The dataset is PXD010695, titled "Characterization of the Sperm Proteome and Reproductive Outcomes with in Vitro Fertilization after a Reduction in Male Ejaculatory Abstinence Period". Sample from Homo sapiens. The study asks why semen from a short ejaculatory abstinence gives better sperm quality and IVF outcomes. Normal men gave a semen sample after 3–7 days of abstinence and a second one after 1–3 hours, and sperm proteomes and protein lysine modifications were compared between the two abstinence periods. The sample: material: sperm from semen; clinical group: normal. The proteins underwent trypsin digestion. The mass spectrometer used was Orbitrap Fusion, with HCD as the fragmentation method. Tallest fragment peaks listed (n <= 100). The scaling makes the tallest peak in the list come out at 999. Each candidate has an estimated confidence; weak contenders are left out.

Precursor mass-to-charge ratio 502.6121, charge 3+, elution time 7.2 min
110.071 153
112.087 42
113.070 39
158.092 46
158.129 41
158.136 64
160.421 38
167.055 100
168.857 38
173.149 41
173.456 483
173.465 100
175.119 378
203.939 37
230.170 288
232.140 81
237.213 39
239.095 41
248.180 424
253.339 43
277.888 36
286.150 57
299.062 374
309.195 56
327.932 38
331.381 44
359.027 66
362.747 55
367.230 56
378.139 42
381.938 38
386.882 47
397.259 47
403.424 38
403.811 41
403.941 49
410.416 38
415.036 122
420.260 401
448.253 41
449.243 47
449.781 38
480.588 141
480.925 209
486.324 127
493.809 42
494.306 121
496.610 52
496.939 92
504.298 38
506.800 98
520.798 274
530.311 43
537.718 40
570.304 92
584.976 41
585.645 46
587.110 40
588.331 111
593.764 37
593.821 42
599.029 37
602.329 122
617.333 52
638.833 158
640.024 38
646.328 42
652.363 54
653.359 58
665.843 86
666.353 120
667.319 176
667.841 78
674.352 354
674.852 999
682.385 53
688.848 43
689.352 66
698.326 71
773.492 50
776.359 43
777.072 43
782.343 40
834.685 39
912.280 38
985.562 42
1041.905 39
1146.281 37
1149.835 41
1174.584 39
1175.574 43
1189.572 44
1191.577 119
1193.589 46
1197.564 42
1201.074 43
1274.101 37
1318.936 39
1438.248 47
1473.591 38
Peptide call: [TMT6plex]-HK[TMT6plex]DSNYQR (0.99)
Modified residues: a TMT 6/10/11-plex tag on the N-terminus and a TMT 6/10/11-plex tag on K2; Formula: C59[13C]8H106N18[15N]2O19; Calculated monoisotopic mass: 1504.8152 Da; Mass error: -0.5 ppm; Matched intensity: 26%; Bond coverage: 6 of 7; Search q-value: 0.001; Organism: Homo sapiens
Fragment assignments: 110.07 imm H, 112.09 imm R-NH3, 158.09 y1-NH3, 175.12 y1, 230.17 tag ion, 286.15 y2-NH3, 362.75 b2++, 367.23 b1, 420.26 b3++, 496.61 precursor-H2O+++, 496.94 precursor-NH3+++, 520.80 b5++, 570.30 y7++, 593.82 b6-NH3++, 602.33 b6++, 666.35 b7++, 667.32 y5, 782.34 y6